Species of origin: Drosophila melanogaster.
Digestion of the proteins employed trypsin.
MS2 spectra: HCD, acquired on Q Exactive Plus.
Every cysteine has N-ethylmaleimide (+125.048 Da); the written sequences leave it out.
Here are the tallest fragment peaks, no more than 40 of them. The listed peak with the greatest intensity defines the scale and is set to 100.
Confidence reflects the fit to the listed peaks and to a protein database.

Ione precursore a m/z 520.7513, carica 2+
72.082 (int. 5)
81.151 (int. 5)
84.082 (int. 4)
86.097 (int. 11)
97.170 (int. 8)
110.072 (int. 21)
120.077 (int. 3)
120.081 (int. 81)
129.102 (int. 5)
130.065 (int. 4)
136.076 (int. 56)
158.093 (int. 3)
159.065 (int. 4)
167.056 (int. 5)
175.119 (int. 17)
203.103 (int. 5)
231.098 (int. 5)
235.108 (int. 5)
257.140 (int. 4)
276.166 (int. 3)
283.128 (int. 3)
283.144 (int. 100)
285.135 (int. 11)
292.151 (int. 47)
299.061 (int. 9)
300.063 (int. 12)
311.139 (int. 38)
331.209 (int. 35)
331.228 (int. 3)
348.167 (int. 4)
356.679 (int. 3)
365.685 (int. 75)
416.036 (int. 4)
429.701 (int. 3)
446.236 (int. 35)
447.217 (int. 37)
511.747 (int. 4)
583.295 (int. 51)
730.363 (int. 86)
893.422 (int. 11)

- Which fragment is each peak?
  * 175.119 = y1
* 331.209 = y3
* 446.236 = y4
* 583.295 = y5
* 292.151 = y5++
* 730.363 = y6
* 365.685 = y6++
* 893.422 = y7
* 447.217 = y7++
* 311.139 = b2
* 158.093 = y1-NH3
* 356.679 = y6-H2O++
* 283.144 = a2
* 511.747 = p-H2O++
* 257.140 = int(FH-CO)
* 285.135 = int(FH)
* 72.082 = Imm-V
* 110.072 = Imm-H
* 120.081 = Imm-F
* 136.076 = Imm-Y

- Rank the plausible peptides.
  FYFHDGVR
Estimated confidence: very high

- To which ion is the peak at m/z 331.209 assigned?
  The peak at m/z 331.209 is assigned to y3, which represents the last 3 residues (GVR), charge 1+.

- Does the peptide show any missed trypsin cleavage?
  Zero.

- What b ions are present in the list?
  b2.